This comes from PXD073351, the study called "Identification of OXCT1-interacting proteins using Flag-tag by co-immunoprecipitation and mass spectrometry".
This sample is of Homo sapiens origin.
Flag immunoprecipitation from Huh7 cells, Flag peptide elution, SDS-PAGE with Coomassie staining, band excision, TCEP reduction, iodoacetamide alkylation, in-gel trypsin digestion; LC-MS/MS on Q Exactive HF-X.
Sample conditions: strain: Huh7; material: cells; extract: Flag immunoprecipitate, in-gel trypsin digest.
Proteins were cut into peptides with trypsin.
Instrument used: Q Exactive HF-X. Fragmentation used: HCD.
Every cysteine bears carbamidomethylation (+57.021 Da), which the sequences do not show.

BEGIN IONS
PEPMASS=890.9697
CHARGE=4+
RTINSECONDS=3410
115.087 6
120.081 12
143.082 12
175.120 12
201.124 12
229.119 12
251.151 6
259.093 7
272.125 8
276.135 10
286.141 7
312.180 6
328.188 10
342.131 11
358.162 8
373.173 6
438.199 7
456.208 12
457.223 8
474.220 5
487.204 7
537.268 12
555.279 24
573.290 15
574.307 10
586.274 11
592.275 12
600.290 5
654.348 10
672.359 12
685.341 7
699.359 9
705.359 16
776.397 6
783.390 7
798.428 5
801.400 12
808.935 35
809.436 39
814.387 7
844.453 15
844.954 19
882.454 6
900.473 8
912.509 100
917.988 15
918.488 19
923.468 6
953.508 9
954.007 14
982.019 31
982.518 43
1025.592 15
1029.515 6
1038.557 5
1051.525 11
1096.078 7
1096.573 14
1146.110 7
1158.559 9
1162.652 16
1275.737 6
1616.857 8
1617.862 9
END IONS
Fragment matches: {"y1": 175.120, "y2": 312.180, "y4": 574.307, "y7": 912.509, "y8": 1025.592, "y9": 1162.652, "y10": 1275.737, "y13": 1616.857, "y13^2": 808.935, "y14^2": 844.453, "y15^2": 917.988, "y16^2": 953.508, "y17^2": 982.019, "y18^2": 1038.557, "y19^2": 1096.078, "b2": 143.082, "b3": 272.125, "b4": 373.173, "b5": 474.220, "b6": 573.290, "b7": 672.359, "b8": 801.400, "b9": 900.473, "b10": 1029.515, "b11": 1158.559, "y6-17": 798.428, "b5-18": 456.208, "b6-18": 555.279, "b7-18": 654.348, "b8-18": 783.390, "b9-18": 882.454, "a2": 115.087, "TV internal": 201.124, "VE internal": 229.119, "IH internal": 251.151, "EE internal": 259.093, "GAF internal": 276.135, "DIG internal": 286.141, "VVE internal": 328.188, "PED internal": 342.131, "EVE internal": 358.162, "EVEE internal": 487.204, "PEDIH internal": 592.275, "PEDIHI internal": 705.359, "imm F": 120.081, "y13^2 13C": 809.436, "y14^2 13C": 844.954, "y15^2 13C": 918.488, "y16^2 13C": 954.007, "y17^2 13C": 982.518, "y19^2 13C": 1096.573, "y13 13C": 1617.862}
Candidate: AAETTVVEVEEIVDIGAFAPEDIHIPQIYVHR
Assignment confidence: very strong, 99%
Modifications: none
Chemical formula: C161H250N40O51
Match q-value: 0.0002
Source protein: Succinyl-CoA:3-ketoacid coenzyme A transferase 1, mitochondrial (OXCT1, P55809)
Protein positions: 237-268
Precursor neutral mass: 3559.850 Da